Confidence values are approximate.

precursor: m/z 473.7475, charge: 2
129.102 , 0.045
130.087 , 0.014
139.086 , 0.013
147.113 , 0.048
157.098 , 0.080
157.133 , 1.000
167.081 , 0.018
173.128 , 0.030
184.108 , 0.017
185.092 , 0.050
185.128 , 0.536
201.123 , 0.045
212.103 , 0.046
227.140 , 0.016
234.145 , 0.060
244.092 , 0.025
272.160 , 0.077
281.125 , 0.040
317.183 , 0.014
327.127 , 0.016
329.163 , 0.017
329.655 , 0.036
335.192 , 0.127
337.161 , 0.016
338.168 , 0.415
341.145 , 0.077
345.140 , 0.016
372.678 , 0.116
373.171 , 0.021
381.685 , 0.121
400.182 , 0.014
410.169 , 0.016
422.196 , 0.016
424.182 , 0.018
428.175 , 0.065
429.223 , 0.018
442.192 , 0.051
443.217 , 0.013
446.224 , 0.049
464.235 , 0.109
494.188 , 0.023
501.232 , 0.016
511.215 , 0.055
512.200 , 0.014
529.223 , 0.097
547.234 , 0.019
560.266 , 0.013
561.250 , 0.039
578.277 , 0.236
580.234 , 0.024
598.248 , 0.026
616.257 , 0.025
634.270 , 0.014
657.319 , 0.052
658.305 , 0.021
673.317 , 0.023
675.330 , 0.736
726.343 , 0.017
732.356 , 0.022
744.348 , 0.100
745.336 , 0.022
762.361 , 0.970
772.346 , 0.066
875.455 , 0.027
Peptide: ALSPNETSK - 0.99
Calculated mass: 945.4767 Da | Matched intensity: 91% | Protein: Small ribosomal subunit protein uS2m (MRP4, P32902) | Organism: Saccharomyces cerevisiae | Neutral mass: 945.480 Da | Stretches of unproven order: A1-L2
Fragment annotation: 129.102 -> y1-H2O, 130.087 -> y1-NH3, 147.113 -> y1, 157.098 -> int. SP-CO, 157.133 -> a2, 167.081 -> int. SP-H2O, 173.128 -> int. LS-CO, 184.108 -> int. PN-CO, 185.092 -> int. SP, 185.128 -> b2, 201.123 -> int. LS, 212.103 -> int. PN, 234.145 -> y2, 244.092 -> int. NE, 272.160 -> b3, 317.183 -> y3-H2O, 327.127 -> int. NET-H2O, 329.163 -> y6-H2O^2+, 329.655 -> y6-NH3^2+, 335.192 -> y3, 338.168 -> y6^2+, 341.145 -> int. PNE, 345.140 -> int. NET, 372.678 -> y7-H2O^2+, 373.171 -> y7-NH3^2+, 381.685 -> y7^2+, 428.175 -> int. SPNE, 429.223 -> y8-H2O^2+, 442.192 -> int. PNET, 446.224 -> y4-H2O, 464.235 -> y4, 529.223 -> int. PNETS, 560.266 -> y5-H2O, 561.250 -> y5-NH3, 578.277 -> y5, 657.319 -> y6-H2O, 658.305 -> y6-NH3, 675.330 -> y6, 744.348 -> y7-H2O, 745.336 -> y7-NH3, 762.361 -> y7

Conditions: Origin (species): Saccharomyces cerevisiae. Recorded for this sample: material: mitochondria. Digestion enzyme: trypsin. Recorded on Orbitrap Exploris 480.